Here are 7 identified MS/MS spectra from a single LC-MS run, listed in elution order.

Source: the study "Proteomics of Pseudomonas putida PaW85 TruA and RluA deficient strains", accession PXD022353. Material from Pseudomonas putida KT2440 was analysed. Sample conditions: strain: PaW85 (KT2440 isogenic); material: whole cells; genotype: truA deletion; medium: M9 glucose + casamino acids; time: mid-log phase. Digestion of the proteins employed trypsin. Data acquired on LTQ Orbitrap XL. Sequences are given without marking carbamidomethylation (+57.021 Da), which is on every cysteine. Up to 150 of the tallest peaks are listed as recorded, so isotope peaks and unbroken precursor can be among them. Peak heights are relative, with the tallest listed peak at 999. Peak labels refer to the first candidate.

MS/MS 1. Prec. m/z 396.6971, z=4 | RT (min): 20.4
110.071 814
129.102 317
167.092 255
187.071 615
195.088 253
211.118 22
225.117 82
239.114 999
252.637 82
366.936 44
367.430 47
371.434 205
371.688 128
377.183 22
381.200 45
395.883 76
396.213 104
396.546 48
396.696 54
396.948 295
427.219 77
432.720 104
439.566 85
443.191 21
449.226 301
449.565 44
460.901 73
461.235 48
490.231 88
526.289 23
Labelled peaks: 443.191 [y4]; 432.720 [y8++]; 490.231 [y9++]; 449.226 [y12+++]; 371.434 [y13++++]; 239.114 [b2]; 381.200 [b10+++]; 187.071 [y2-H2O]; 211.118 [a2]; 396.696 [parent++++]; 110.071 [imm. H]; 371.688 [y13++++ isotope]; 449.565 [y12+++ isotope]
Top candidate: THTHKDGKVHTHEG (90%)
Cleavages seen: 5 of 13; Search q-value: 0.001; Order not fixed by the main ion series: T3-K5, G7-H10, T11-G14

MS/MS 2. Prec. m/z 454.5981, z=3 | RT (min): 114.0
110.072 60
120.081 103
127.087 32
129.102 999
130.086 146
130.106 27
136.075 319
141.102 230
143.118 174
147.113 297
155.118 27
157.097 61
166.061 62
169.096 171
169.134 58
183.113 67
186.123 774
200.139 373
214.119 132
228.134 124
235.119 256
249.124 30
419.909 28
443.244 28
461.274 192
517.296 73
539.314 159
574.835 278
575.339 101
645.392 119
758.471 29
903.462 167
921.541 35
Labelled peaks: 147.113 [y1]; 517.296 [y5]; 645.392 [y6]; 758.471 [y7]; 921.541 [y8]; 461.274 [y8++]; 539.314 [y10++]; 574.835 [y11++]; 214.119 [b2]; 129.102 [y1-H2O]; 130.086 [y1-NH3]; 186.123 [a2]; 157.097 [internal GV]; 200.139 [internal KA]; 228.134 [internal VAG]; 136.075 [imm. Y]; 130.106 [y1-H2O isotope]; 575.339 [y11++ isotope]
Top candidate: NVAGVYLKADALK (99%)
Cleavages seen: 7 of 12; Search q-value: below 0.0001; Order not fixed by the main ion series: N1-V2, G4-V5, A9-L12

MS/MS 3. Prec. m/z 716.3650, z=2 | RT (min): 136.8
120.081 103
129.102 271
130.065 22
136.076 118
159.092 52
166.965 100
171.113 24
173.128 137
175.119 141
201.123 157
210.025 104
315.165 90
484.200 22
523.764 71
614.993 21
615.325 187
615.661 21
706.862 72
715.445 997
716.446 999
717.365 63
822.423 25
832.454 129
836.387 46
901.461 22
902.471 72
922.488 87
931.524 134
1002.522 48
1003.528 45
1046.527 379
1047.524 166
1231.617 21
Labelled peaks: 175.119 [y1]; 836.387 [y7]; 1046.527 [y9]; 523.764 [y9++]; 1231.617 [y11]; 201.123 [b2]; 315.165 [b3]; 173.128 [a2]; 159.092 [imm. W]; 1047.524 [y9 isotope]
Top candidate: SLNAPLADSTTWR (90%)
Cleavages seen: 5 of 12; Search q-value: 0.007; Order not fixed by the main ion series: S1-L2, P5-L6, A7-W12

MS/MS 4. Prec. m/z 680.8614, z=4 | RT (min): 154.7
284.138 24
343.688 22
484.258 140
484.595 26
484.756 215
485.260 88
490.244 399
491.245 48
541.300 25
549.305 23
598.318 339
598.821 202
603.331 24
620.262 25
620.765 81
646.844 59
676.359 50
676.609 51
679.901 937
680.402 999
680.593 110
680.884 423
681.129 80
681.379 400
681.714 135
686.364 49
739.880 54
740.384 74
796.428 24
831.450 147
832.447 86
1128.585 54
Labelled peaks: 549.305 [y5]; 686.364 [y6]; 343.688 [y6++]; 1128.585 [y11]; 484.258 [b4]; 831.450 [b7]; 484.756 [b8++]; 541.300 [b9++]; 598.318 [b10++]; 646.844 [b11++]; 739.880 [b12++]; 796.428 [b13++]; 676.359 [parent-NH3++++]; 284.138 [internal PW]; 485.260 [b8++ isotope]; 598.821 [b10++ isotope]; 676.609 [parent-NH3++++ isotope]; 740.384 [b12++ isotope]; 832.447 [b7 isotope]
Top candidate: RQQAIYAHLNPWIANGSIHAVTMK isolated at M+1 (90%)
Cleavages seen: 10 of 23; Order not fixed by the main ion series: R1-A4, I5-A7, A14-I18, A20-K24

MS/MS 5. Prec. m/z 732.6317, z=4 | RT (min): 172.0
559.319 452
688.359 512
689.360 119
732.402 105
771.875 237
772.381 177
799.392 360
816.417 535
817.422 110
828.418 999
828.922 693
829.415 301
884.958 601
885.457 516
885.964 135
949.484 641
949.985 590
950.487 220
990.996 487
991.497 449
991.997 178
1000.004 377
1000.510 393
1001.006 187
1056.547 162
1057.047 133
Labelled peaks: 559.319 [y5]; 688.359 [y6]; 816.417 [y7]; 771.875 [b14++]; 828.418 [b15++]; 884.958 [b16++]; 949.484 [b17++]; 1000.004 [b18++]; 1056.547 [b19++]; 799.392 [y7-NH3]; 990.996 [b18-H2O++]; 689.360 [y6 isotope]; 772.381 [b14++ isotope]; 817.422 [y7 isotope]; 828.922 [b15++ isotope]; 885.457 [b16++ isotope]; 885.964 [b16++ 2nd isotope]; 949.985 [b17++ isotope]; 950.487 [b17++ 2nd isotope]; 991.497 [b18-H2O++ isotope]; 991.997 [b18-H2O++ 2nd isotope]; 1000.510 [b18++ isotope]; 1001.006 [b18++ 2nd isotope]; 1057.047 [b19++ isotope]
Top candidate: RSVLEAENSAEREALLETLQEGQQVK (90%)
Cleavages seen: 8 of 25; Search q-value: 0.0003; Order not fixed by the main ion series: R1-A14, G22-K26

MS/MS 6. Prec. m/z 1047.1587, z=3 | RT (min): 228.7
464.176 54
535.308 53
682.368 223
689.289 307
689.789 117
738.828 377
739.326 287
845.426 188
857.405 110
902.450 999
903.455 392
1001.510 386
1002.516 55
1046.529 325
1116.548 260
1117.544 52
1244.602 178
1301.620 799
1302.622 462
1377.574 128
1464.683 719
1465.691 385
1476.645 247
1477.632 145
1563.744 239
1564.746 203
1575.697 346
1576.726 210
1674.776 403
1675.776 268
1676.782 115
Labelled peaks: 682.368 [y6]; 845.426 [y7]; 902.450 [y8]; 1001.510 [y9]; 1116.548 [y10]; 1244.602 [y11]; 1301.620 [y12]; 1464.683 [y13]; 1563.744 [y14]; 1377.574 [b12]; 689.289 [b12++]; 1476.645 [b13]; 738.828 [b13++]; 1575.697 [b14]; 1674.776 [b15]; 464.176 [internal YGQD]; 689.789 [b12++ isotope]; 739.326 [b13++ isotope]; 903.455 [y8 isotope]; 1002.516 [y9 isotope]; 1117.544 [y10 isotope]; 1302.622 [y12 isotope]; 1465.691 [y13 isotope]; 1564.746 [y14 isotope]; 1675.776 [b15 isotope]; 1676.782 [b15 2nd isotope]
Top candidate: SAMDVMLERDDNVVVYGQDVGYFGGVFR isolated at M+1 (90%)
Cleavages seen: 11 of 27; Order not fixed by the main ion series: S1-N12, F23-R28

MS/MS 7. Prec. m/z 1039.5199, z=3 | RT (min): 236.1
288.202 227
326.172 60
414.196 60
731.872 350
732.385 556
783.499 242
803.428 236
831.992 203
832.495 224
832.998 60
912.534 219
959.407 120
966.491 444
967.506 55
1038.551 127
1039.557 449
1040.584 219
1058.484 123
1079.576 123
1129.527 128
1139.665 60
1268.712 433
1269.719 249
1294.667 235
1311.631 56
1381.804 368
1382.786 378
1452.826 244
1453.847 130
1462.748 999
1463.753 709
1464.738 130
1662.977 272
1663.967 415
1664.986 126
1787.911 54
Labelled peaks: 288.202 [y2]; 732.385 [y6]; 803.428 [y7]; 966.491 [y8]; 1079.576 [y9]; 1294.667 [y12]; 1462.748 [y14]; 731.872 [y14++]; 1787.911 [y17]; 1311.631 [b13-H2O]; 326.172 [internal PDI]; 1463.753 [y14 isotope]
Top candidate: TVPAISTECEAVAPDIPASGALYATLDDLR (90%)
Cleavages seen: 8 of 29; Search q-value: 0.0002; Order not fixed by the main ion series: T1-A13, P14-I16, P17-A18, S19-A21, T25-D28, L29-R30